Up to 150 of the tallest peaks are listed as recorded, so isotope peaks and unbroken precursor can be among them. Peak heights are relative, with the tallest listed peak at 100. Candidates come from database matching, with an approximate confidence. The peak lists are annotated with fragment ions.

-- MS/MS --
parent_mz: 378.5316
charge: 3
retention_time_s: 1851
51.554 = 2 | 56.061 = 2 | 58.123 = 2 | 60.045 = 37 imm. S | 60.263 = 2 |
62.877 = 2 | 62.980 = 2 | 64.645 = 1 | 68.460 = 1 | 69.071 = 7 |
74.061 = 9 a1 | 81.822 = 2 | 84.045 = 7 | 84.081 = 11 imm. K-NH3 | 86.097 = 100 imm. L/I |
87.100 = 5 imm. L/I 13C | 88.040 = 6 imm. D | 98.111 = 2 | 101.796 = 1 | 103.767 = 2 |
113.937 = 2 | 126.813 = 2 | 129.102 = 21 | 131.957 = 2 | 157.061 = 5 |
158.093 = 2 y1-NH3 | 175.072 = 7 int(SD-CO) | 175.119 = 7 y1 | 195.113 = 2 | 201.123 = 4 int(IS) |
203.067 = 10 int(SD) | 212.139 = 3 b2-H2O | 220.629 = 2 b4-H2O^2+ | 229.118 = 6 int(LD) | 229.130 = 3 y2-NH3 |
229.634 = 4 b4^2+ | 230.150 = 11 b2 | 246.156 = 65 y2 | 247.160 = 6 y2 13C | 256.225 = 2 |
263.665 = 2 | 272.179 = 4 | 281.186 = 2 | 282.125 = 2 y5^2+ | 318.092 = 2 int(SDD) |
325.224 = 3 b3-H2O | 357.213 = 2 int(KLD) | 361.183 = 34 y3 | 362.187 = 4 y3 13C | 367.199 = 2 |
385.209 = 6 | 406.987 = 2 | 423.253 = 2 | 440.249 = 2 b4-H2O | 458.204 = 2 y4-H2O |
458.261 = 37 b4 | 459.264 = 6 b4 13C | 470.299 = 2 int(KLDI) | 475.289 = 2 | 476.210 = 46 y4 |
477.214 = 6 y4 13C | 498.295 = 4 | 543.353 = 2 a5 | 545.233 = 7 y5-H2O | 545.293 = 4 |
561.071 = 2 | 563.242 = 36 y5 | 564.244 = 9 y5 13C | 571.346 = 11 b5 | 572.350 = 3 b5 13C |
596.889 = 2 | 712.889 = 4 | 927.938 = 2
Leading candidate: TKLDISDDAR
Confidence in the match: near certain, 99%
Other possibilities: none
PTMs: none | Precursor error: +0.5 ppm | Bond coverage: 7 of 9 | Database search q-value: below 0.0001 | Protein: non-chaperonin molecular chaperone ATPase (CNAG_00334, J9VEL7) | Protein's organism: Cryptococcus neoformans | Observed mass: 1132.573 Da

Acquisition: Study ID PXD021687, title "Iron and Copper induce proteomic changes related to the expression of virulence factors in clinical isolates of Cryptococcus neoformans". The sample was sourced from Cryptococcus neoformans VNI. Experimental condition: strain: clinical isolate 2807 (VNI); material: cytoplasmic protein extract of yeast cells; medium: minimal medium. The peptides come from proteins digested with trypsin. Acquired on Q Exactive HF.